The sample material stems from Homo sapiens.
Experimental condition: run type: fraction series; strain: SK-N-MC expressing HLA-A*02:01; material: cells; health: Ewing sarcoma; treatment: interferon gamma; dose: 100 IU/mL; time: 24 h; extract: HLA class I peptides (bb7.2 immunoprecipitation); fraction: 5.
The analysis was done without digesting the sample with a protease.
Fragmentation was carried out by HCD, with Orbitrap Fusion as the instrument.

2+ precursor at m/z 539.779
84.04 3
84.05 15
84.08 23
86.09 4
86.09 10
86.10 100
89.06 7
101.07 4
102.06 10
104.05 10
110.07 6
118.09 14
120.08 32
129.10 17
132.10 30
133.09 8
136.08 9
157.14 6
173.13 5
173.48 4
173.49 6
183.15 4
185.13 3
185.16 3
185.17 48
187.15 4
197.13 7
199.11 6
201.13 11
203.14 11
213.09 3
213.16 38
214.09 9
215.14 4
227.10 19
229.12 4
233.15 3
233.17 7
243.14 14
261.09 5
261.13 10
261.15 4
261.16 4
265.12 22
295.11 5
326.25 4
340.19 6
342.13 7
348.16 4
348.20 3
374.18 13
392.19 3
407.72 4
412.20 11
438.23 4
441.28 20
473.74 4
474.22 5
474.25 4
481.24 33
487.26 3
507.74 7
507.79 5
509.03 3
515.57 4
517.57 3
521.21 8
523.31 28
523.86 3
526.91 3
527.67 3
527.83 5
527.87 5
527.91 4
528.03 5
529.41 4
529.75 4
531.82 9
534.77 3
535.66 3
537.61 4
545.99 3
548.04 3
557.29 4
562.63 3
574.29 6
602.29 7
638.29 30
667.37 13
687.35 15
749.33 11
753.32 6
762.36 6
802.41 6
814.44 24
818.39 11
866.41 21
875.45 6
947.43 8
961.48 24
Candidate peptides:
1. IVLDPEFM(ox)V (99%)
PTMs: oxidation on M8 | Formula: C50H79N9O15S | Calculated mass: 1077.5416 Da | Cleavages seen: 6 of 8 | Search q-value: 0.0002 | Protein match: Hyccin 2 (HYCC2, Q8IXS8) | Protein positions: 230-238 | Neutral mass: 1077.543 Da | Order taken from the database: I1-V2, P5-E6
Fragment matches: 118.09 is y1, 265.12 is y2, 412.20 is y3, 638.29 is y5, 753.32 is y6, 866.41 is y7, 213.16 is b2, 326.25 is b3, 441.28 is b4, 667.37 is b6, 814.44 is b7, 961.48 is b8, 201.13 is y2-CH4SO, 348.20 is y3-CH4SO, 574.29 is y5-CH4SO, 802.41 is y7-CH4SO, 185.17 is a2, 507.79 is precursor-CH4SO^2, 199.11 is internal-PE-CO, 213.09 is internal-DP, 227.10 is internal-PE, 229.12 is internal-LD, 295.11 is internal-FM(ox), 342.13 is internal-DPE, 374.18 is internal-PEF, 521.21 is internal-PEFM(ox), 84.05 is E-H2O immonium, 86.10 is L/I immonium, 102.06 is E immonium, 104.05 is M immonium, 120.08 is F immonium